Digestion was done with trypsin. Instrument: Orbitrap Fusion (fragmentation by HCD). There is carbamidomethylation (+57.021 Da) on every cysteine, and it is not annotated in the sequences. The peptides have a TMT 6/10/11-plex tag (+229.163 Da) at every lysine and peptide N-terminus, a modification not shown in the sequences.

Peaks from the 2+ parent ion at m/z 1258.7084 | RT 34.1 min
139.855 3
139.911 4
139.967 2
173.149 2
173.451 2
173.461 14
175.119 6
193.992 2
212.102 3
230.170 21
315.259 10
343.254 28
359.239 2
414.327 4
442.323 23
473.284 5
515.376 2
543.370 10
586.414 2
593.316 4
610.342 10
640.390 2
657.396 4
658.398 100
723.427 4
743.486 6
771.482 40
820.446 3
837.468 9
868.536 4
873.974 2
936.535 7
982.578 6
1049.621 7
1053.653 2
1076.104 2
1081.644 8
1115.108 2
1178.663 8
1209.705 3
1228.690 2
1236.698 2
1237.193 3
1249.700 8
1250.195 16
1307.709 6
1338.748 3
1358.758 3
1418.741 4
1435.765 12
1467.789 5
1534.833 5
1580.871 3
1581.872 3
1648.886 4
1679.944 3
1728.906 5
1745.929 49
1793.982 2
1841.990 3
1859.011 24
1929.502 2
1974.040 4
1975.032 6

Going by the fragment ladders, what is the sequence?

For the precursor at m/z 1258.7084 in charge state 2+, the neutral mass is 2515.402 Da.

y series, read from the C-terminus, beginning at water plus a proton (19.018):
y1 175.119: +156.101 = R
y3 359.239: +184.120 = a gap consistent with A + L/I
y4 473.284: +114.045 = N
y5 610.342: +137.058 = H
y6 723.427: +113.085 = L/I
y7 837.468: +114.041 = N
y8 936.535: +99.067 = V
y9 1049.621: +113.086 = L/I
y10 1178.663: +129.042 = E
y11 1307.709: +129.046 = E
y12 1435.765: +128.056 = Q
y13 1534.833: +99.068 = V
y14 1648.886: +114.053 = N
y15 1745.929: +97.043 = P
y16 1859.011: +113.082 = L/I
y17 1974.040: +115.029 = D
Last y ion to whole peptide (MH+): 542.37 = an unresolved gap

The b-ion series, read from the N-terminus, with a start of 1.007 (one proton):
b1 343.254: +342.247 = L/I with the terminal +229.16
b2 442.323: +99.069 = V
b3 543.370: +101.047 = T
b4 658.398: +115.028 = D
b5 771.482: +113.084 = L/I
b6 868.536: +97.054 = P
b7 982.578: +114.042 = N
b8 1081.644: +99.066 = V
b9 1209.705: +128.061 = Q
b10 1338.748: +129.043 = E
b11 1467.789: +129.041 = E
b12 1580.871: +113.082 = L/I
b13 1679.944: +99.073 = V
b14 1793.982: +114.038 = N

Result: LVTDLPNVQEELVNLHN(184.120 Da)R, incomplete where a mass is shown. Mass does not tell L from I, so L stands for either.

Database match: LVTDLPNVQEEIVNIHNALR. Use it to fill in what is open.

184.120 = AL (calculated 184.121)
Total: 2515.396 Da calculated, 2515.402 Da from the precursor.

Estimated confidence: 99%
Fragment annotation: y1 at 175.119; PN internal at 212.102; cleaved tag at 230.170; a1 at 315.259; b1 at 343.254; y3 at 359.239; a2 at 414.327; b2 at 442.323; y4 at 473.284; a3 at 515.376; b3 at 543.370; y5-NH3 at 593.316; y5 at 610.342; b4-H2O at 640.390; b4 at 658.398; y6 at 723.427; a5 at 743.486; b5 at 771.482; y7-NH3 at 820.446; y7 at 837.468; b6 at 868.536; y8 at 936.535; b7 at 982.578; y9 at 1049.621; a8 at 1053.653; b8 at 1081.644; b18 2+ at 1115.108; y10 at 1178.663; b9 at 1209.705; precursor-H2O 2+ at 1249.700; precursor-NH3 2+ at 1250.195; y11 at 1307.709; b10 at 1338.748; y12-NH3 at 1418.741; y12 at 1435.765; b11 at 1467.789; y13 at 1534.833; b12 at 1580.871; b12 isotope at 1581.872; y14 at 1648.886; b13 at 1679.944; y15-NH3 at 1728.906; y15 at 1745.929; b14 at 1793.982; y16-NH3 at 1841.990; y16 at 1859.011; y17 at 1974.040; y17 isotope at 1975.032